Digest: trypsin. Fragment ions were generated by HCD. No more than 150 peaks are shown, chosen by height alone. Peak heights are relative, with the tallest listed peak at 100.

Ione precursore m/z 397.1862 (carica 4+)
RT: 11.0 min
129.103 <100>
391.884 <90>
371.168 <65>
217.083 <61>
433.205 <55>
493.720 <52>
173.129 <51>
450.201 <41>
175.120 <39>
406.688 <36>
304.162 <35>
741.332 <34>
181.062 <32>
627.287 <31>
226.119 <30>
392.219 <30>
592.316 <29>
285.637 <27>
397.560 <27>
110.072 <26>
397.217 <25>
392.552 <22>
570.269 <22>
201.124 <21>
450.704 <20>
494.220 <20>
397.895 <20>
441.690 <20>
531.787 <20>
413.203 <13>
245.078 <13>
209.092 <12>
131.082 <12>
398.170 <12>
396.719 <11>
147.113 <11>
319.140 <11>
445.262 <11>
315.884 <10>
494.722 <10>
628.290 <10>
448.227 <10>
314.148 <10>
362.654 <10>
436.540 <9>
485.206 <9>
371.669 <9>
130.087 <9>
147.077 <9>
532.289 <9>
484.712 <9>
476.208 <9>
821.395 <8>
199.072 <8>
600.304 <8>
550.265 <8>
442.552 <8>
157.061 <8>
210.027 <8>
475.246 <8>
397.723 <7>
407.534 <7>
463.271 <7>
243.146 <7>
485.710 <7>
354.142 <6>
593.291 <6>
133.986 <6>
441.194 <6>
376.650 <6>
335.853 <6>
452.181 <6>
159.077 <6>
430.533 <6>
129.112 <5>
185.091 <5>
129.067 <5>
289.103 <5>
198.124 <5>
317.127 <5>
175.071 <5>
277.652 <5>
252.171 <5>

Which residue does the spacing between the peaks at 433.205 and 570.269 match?
The step is 137.064; histidine (H) has residue mass 137.059 and matches it.

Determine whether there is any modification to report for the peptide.
None.

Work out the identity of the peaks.
175.120: y1 +R, 304.162: y2 +E, 433.205: y3 +E, 570.269: y4 +H, 285.637: y4 2+, 627.287: y5 +G, 314.148: y5 2+, 741.332: y6 +N, 371.168: y6 2+, 406.688: y7 2+ +A, 450.201: y8 2+ +S, 493.720: y9 2+ +S, 550.265: y10 2+ +L, 245.078: b2 +DE, 600.304: b5 +NKL, 362.654: y6-NH3 2+, 441.194: y8-H2O 2+, 441.690: y8-NH3 2+, 484.712: y9-H2O 2+, 485.206: y9-NH3 2+, 217.083: a2, 131.082: SA-CO internal, 147.077: SS-CO internal, 157.061: SS-H2O internal, 159.077: SA internal, 173.129: LS-CO internal, 175.071: SS internal, 201.124: LS internal, 243.146: NK internal, 110.072: imm(H), 371.669: y6 2+ iso1, 450.704: y8 2+ iso1, 485.710: y9-NH3 2+ iso1, 494.220: y9 2+ iso1, 494.722: y9 2+ iso2, 628.290: y5 iso1

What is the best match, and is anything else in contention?
DENKLSSANGHEER (99%)

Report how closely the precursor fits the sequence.
Theoretical m/z 397.1855; mass error +1.8 ppm.

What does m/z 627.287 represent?
The peak at m/z 627.287 belongs to y5, i.e. the last 5 residues (GHEER), charge 1+.